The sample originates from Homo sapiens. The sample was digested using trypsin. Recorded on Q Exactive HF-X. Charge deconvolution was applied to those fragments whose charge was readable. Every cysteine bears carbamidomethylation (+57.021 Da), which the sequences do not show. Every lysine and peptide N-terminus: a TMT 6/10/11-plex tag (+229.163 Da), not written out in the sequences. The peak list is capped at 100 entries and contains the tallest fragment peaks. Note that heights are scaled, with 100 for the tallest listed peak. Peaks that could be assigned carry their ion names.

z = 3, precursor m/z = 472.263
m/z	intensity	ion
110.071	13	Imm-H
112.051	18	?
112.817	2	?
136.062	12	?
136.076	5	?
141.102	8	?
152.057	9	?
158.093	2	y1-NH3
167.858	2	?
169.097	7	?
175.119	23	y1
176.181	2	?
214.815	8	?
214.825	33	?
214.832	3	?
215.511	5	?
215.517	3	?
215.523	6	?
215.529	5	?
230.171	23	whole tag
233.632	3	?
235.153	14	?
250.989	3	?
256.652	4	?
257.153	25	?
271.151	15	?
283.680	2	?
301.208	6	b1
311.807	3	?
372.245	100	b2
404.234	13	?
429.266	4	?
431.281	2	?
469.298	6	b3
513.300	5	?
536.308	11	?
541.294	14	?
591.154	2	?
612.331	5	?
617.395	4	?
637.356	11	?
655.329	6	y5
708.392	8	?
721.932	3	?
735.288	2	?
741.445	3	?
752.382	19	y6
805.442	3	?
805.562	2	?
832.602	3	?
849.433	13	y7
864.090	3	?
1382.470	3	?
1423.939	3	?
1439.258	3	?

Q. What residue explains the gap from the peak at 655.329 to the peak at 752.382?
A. They sit 97.053 apart, and that matches proline (P) (residue mass 97.053).

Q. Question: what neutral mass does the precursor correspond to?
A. The calculation (m/z − 1.00728) × 3 returns 1413.767 Da.

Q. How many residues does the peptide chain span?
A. It contains 11 residues.

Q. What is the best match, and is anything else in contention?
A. {"AAPPPPTQNHR": "99%"}